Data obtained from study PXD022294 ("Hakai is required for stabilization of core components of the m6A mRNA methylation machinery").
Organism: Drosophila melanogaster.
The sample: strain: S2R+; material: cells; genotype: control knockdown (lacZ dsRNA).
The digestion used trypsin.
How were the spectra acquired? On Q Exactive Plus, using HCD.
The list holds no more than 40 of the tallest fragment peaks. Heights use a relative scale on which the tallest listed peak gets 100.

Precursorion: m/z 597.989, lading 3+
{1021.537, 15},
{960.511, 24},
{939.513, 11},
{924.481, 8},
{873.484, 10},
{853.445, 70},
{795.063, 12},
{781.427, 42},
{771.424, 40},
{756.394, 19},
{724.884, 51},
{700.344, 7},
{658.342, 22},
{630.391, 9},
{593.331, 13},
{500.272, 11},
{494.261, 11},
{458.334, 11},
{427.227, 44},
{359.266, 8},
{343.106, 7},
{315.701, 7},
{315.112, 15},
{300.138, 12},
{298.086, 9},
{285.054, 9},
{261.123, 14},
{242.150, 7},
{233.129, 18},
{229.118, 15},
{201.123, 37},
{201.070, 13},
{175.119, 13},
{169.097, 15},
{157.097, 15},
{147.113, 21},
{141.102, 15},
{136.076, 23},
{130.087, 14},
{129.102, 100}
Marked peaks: 147.113 = y1 +K; 494.261 = y4 +FAE; 593.331 = y5 +V; 756.394 = y6 +Y; 853.445 = y7 +P; 427.227 = y7²⁺; 924.481 = y8 +A; 1021.537 = y9 +P; 658.342 = b6; 771.424 = b7 +I; 939.513 = b9 +PA; 129.102 = y1-H2O; 130.087 = y1-NH3; 500.272 = internal-IKEE; 136.076 = Y immonium
Call: SAIKEEIPAPYVFAEK
Confidence in the match: confident, 98%
Molecular formula: C84H130N18O25
Explained intensity: 52%
Protein's organism: Drosophila melanogaster
Precursor neutral mass: 1790.945 Da
Another precursor seems to contribute: GVNC[+125.0477]VDYYHGGDKPYLISGADDRLVK/5 at m/z 596.69, with 157.097 = b2; 359.266 = y3; 630.391 = y5; 873.484 = y8; 960.511 = y9